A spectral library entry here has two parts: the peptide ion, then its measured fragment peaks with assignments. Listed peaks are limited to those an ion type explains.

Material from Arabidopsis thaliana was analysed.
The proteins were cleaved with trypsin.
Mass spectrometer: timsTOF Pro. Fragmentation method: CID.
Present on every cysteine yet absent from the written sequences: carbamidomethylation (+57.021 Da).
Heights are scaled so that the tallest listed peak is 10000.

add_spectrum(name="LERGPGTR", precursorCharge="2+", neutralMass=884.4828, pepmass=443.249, peak_list={885.500: (10000, "precursor"), 434.741: (862, "precursor-NH3^2"), 610.331: (582, "b6"), 430.243: (554, "y4"), 434.249: (539, "precursor-H2O^2"), 456.258: (489, "b4"), 626.353: (475, "y6-NH3"), 643.371: (424, "y6"), 553.315: (396, "b5"), 322.188: (374, "y6^2"), 536.292: (367, "b5-NH3"), 413.220: (338, "y4-NH3")})
Reliability: 0.95

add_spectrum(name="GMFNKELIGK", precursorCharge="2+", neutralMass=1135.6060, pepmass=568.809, peak_list={1136.633: (10000, "precursor"), 474.793: (5332, "y8^2"), 948.563: (3225, "y8"), 801.498: (3152, "y7"), 317.226: (1570, "y3"), 707.324: (1442, "b6"), 933.500: (1423, "b8"), 820.414: (1252, "b7"), 687.443: (1088, "y6"), 559.350: (1014, "y5"), 915.485: (983, "b8-H2O"), 930.537: (812, "y8-H2O")})
Reliability: 0.99